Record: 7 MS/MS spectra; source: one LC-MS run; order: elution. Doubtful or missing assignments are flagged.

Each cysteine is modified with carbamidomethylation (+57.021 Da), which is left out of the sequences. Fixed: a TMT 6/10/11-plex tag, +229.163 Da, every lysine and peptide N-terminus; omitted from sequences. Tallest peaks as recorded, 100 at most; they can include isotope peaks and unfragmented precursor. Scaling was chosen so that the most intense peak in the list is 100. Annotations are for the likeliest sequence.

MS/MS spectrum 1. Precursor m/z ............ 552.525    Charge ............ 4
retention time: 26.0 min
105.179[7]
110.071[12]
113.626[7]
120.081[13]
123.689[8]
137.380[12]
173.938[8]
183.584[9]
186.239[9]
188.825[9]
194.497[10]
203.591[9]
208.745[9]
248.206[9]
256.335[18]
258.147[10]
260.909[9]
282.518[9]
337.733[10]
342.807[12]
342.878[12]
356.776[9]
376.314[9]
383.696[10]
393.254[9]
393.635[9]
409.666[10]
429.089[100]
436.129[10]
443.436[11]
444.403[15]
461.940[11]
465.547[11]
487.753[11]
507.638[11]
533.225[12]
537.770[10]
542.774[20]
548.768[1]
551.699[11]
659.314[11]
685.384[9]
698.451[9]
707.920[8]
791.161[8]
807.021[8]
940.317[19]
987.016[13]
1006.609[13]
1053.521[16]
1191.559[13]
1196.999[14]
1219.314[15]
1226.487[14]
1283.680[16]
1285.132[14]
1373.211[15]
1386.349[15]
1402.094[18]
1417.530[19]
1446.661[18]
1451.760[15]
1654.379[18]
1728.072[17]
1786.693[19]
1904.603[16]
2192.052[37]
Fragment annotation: -
Possible sequences: not identified

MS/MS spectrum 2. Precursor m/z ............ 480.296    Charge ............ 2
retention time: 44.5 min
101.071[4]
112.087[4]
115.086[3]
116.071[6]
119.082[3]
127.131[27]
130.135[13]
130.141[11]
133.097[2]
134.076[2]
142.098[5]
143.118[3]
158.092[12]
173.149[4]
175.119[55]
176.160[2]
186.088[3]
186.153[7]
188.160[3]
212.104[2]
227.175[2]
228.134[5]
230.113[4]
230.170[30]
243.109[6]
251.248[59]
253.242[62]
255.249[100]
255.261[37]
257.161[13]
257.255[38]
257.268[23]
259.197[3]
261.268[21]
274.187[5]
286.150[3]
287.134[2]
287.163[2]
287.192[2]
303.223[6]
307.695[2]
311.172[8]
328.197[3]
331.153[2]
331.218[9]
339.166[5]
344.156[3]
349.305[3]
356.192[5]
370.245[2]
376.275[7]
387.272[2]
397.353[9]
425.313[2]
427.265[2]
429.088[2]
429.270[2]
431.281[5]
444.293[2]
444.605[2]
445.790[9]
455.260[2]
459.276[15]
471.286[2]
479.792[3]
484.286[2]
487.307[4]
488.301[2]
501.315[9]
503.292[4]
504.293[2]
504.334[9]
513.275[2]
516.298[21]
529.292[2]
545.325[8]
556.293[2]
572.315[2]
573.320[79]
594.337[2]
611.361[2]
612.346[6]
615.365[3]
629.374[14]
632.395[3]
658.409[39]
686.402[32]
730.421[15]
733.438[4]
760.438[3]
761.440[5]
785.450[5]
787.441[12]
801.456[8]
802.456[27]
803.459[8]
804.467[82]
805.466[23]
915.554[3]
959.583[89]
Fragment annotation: 175.119 -> y1+ +R, 274.187 -> y2+ +V, 387.272 -> y3+ +I, 444.293 -> y4+ +G, 501.315 -> y5+ +G, 629.374 -> y6+ +Q, 331.218 -> b1+ +T, 459.276 -> b2+ +Q, 516.298 -> b3+ +G, 573.320 -> b4+ +G, 686.402 -> b5+ +I, 158.092 -> y1-NH3+, 257.161 -> y2-NH3+, 370.245 -> y3-NH3+, 427.265 -> y4-NH3+, 484.286 -> y5-NH3+, 612.346 -> y6-NH3+, 556.293 -> b4-NH3+, 303.223 -> a1+, 431.281 -> a2+, 488.301 -> a3+, 545.325 -> a4+, 658.409 -> a5+, 471.286 -> p-H2O++, 959.583 -> p+, 228.134 -> GGI internal, 243.109 -> QGG internal, 356.192 -> QGGI internal, 101.071 -> immonium Q, 112.087 -> immonium R-NH3, 230.170 -> intact tag, 127.131 -> tag reporter, 130.135 -> tag reporter, 130.141 -> tag reporter
Possible sequences: {"TQGGIVR": 0.90}
Formula: C38[13C]4H75N12[15N]O12
Share of listed intensity explained: 44%

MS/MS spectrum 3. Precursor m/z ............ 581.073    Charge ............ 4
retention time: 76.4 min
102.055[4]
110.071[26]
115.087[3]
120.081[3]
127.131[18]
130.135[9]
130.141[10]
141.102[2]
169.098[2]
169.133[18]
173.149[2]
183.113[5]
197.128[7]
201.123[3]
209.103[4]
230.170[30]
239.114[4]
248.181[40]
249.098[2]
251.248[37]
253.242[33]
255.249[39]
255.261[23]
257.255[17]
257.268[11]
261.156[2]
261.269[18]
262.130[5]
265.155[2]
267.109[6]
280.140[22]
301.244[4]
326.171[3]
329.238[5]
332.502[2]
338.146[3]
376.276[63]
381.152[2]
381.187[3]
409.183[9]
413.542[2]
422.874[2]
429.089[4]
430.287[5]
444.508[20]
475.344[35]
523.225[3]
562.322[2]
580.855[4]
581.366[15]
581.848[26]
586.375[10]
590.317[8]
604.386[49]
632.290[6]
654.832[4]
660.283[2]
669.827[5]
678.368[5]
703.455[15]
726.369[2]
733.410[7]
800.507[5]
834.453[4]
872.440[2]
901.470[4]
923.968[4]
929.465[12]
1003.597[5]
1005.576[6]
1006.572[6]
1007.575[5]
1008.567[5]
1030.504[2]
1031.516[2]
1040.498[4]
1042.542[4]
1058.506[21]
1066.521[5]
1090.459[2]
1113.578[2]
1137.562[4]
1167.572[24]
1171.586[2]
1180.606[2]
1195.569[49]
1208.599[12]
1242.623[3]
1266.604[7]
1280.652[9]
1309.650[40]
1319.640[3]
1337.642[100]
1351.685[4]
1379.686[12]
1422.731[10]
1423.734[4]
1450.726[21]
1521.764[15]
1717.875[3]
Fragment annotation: 376.276 -> y1+ +K, 475.344 -> y2+ +V, 604.386 -> y3+ +E, 703.455 -> y4+ +V, 800.507 -> y5+ +P, 1137.562 -> b9+, 1208.599 -> b10+ +A, 1337.642 -> b11+ +E, 1450.726 -> b12+ +I, 1521.764 -> b13+ +A, 1717.875 -> b15+ +PV, 923.968 -> b16++ +E, 586.375 -> y3-H2O+, 1319.640 -> b11-H2O+, 1180.606 -> a10+, 1309.650 -> a11+, 1422.731 -> a12+, 326.171 -> PVE internal, 338.146 -> AHE internal, 381.152 -> HEGG internal, 102.055 -> immonium E, 110.071 -> immonium H, 120.081 -> immonium F, 230.170 -> intact tag, 127.131 -> tag reporter, 130.135 -> tag reporter, 130.141 -> tag reporter, 1423.734 -> a12+ M+1
Possible sequences: {"AAHEGGHFTAEIAPVEVK": 0.95}
Formula: C99[13C]8H167N25[15N]2O30
Share of listed intensity explained: 44%

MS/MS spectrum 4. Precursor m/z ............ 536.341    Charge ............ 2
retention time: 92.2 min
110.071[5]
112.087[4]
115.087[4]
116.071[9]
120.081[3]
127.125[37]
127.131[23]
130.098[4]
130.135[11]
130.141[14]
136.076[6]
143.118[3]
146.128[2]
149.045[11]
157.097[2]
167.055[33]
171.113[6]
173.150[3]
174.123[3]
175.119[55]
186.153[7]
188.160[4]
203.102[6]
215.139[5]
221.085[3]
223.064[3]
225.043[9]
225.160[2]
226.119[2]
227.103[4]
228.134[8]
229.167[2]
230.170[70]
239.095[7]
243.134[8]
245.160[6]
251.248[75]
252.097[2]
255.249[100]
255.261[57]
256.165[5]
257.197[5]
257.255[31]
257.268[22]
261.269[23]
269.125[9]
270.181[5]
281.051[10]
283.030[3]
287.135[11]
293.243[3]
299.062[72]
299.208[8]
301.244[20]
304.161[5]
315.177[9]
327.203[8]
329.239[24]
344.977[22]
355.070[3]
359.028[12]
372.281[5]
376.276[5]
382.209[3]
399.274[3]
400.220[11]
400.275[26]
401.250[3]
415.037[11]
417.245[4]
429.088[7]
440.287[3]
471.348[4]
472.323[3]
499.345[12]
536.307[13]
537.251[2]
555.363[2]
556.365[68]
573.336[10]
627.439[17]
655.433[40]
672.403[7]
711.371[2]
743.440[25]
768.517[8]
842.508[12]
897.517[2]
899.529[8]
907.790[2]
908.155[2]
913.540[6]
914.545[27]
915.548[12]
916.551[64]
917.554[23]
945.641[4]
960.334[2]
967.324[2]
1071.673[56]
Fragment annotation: 175.119 -> y1+ +R, 304.161 -> y2+ +E, 417.245 -> y3+ +L, 573.336 -> y5+ +GV, 672.403 -> y6+ +V, 743.440 -> y7+ +A, 329.239 -> b1+ +V, 400.275 -> b2+ +A, 499.345 -> b3+ +V, 556.365 -> b4+ +G, 655.433 -> b5+ +V, 768.517 -> b6+ +L, 287.135 -> y2-NH3+, 400.220 -> y3-NH3+, 301.244 -> a1+, 372.281 -> a2+, 471.348 -> a3+, 627.439 -> a5+, 1071.673 -> p+, 228.134 -> AVG internal, 256.165 -> VGV internal, 270.181 -> GVL internal, 327.203 -> AVGV internal, 112.087 -> immonium R-NH3, 230.170 -> intact tag, 127.125 -> tag reporter, 127.131 -> tag reporter, 130.135 -> tag reporter, 130.141 -> tag reporter
Possible sequences: {"VAVGVLER": 0.90}
Formula: C45[13C]4H87N12[15N]O13
Share of listed intensity explained: 41%

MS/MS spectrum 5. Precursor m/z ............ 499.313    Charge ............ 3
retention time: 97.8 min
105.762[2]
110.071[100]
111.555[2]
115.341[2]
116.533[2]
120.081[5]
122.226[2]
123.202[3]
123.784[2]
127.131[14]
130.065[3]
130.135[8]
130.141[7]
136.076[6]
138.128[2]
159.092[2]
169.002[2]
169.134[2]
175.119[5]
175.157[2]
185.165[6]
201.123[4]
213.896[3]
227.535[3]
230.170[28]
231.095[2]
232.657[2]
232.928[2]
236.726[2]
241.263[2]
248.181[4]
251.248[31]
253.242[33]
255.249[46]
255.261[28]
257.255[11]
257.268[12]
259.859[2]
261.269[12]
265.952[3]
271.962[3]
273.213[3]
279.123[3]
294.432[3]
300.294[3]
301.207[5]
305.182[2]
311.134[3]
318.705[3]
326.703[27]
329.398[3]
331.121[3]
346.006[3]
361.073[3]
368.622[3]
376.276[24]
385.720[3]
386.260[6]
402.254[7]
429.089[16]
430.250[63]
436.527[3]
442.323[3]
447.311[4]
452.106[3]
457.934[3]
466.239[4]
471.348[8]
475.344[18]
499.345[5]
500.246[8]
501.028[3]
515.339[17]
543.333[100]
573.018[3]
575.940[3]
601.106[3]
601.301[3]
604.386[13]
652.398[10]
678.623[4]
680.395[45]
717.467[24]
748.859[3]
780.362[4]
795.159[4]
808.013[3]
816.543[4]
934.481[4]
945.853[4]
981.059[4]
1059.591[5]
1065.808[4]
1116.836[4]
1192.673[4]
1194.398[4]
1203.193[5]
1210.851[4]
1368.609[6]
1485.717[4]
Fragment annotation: 376.276 -> y1+ +K, 475.344 -> y2+ +V, 604.386 -> y3+ +E, 717.467 -> y4+ +L, 816.543 -> y5+ +V, 301.207 -> b1+ +A, 430.250 -> b2+ +E, 543.333 -> b3+ +L, 680.395 -> b4+ +H, 273.213 -> a1+, 402.254 -> a2+, 515.339 -> a3+, 652.398 -> a4+, 110.071 -> immonium H, 230.170 -> intact tag, 127.131 -> tag reporter, 130.135 -> tag reporter, 130.141 -> tag reporter
Possible sequences: {"AELHVLEVK": 0.98}
Formula: C63[13C]8H120N14[15N]2O18
Share of listed intensity explained: 51%

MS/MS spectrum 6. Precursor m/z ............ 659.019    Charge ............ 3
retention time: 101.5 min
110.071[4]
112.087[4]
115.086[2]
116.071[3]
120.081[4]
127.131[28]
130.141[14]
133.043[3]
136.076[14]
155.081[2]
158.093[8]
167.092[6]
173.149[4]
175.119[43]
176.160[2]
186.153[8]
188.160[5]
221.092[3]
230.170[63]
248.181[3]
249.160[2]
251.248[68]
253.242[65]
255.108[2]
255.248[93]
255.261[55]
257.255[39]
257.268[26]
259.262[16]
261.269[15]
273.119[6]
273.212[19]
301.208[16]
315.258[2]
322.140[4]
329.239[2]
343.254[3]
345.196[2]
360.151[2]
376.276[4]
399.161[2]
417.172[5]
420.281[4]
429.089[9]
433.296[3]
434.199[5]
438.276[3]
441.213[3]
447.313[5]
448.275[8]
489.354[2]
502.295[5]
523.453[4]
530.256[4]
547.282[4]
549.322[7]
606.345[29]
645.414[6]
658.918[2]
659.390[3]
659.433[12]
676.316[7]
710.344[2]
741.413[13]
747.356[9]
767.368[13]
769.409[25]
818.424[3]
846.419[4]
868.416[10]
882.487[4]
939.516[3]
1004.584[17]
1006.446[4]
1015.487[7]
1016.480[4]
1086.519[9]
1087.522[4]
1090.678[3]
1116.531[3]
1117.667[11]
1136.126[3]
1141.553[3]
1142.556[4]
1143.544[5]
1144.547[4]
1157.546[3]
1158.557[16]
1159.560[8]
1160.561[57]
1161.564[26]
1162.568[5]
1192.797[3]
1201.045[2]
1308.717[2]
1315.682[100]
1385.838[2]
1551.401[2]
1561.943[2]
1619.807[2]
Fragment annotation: 376.276 -> y1+ +K, 447.313 -> y2+ +A, 645.414 -> y4+ +PT, 547.282 -> b3+ +MAD, 676.316 -> b4+ +E, 747.356 -> b5+ +A, 846.419 -> b6+ +V, 1006.446 -> b7+ +C, 818.424 -> a6+, 133.043 -> immonium C(cam), 230.170 -> intact tag, 127.131 -> tag reporter, 130.141 -> tag reporter
Possible sequences: {"MADEAVCVGPAPTAK": 0.45, "other": 0.55}
Another precursor seems to contribute: AFTGYLGSDR/2 at m/z 658.35, with 175.119 -> y1+, 434.199 -> y4+, 448.275 -> b2+, 549.322 -> b3+, 606.345 -> b4+, 710.344 -> y6+, 767.368 -> y7+, 769.409 -> b5+, 868.416 -> y8+, 882.487 -> b6+, 939.516 -> b7+, 1015.487 -> y9+

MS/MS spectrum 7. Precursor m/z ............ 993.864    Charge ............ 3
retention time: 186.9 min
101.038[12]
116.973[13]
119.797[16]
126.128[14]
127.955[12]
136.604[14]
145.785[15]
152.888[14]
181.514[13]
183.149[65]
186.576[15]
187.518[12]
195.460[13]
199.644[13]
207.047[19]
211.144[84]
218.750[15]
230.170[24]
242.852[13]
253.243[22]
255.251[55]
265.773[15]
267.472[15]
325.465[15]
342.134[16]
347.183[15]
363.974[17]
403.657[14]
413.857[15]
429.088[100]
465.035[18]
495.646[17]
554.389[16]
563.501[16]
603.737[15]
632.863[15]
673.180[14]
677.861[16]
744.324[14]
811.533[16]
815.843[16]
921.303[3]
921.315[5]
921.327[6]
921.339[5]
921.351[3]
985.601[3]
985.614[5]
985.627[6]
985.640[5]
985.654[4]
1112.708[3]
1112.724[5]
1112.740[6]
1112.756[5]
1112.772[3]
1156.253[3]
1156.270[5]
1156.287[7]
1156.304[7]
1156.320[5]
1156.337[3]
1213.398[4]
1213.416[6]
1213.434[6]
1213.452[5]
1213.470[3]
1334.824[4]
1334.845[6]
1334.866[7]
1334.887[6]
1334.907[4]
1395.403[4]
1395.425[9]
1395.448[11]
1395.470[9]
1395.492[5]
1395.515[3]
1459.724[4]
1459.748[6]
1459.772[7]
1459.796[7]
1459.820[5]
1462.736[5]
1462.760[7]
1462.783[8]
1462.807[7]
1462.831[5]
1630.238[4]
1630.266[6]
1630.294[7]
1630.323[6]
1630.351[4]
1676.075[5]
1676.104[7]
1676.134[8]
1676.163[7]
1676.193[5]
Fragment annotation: -
Possible sequences: unidentified

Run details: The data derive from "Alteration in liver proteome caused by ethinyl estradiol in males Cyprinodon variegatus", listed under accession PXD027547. In terms of species, the sample is from Cyprinodon variegatus. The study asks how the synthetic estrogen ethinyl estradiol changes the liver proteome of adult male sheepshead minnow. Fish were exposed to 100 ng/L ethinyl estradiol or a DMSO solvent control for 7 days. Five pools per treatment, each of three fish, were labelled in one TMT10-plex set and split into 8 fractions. Conditions of this sample: run type: fraction series; material: liver; sex: male; TMT mix: 5 ethinyl estradiol 100 ng/L pools and 5 solvent control (DMSO) pools; time: 7 days exposure. The proteins underwent trypsin digestion. Recorded on LTQ Orbitrap Elite.